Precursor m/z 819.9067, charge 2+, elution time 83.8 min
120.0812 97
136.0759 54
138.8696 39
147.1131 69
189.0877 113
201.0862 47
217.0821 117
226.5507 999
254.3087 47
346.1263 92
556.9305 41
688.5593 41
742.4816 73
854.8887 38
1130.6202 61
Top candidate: SEEYDC[+57.0215]LANLAILK (strong)
Formula: C71H115N17O25S | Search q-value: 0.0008 | Residues whose order the peaks leave open: S1-E2, D5-L7, A8-L13
Ions assigned: y1 +K at 147.1131, y7 at 742.4816, y10 +DC[+57.0215]L at 1130.6202, b2 +SE at 217.0821, b3 +E at 346.1263, a2 at 189.0877, Imm-Y at 136.0759

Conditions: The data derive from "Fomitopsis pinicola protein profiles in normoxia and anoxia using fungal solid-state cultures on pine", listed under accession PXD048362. The origin of the sample is Fomitopsis pinicola. The proteins had been digested by trypsin. MS/MS acquired on Orbitrap Exploris 480.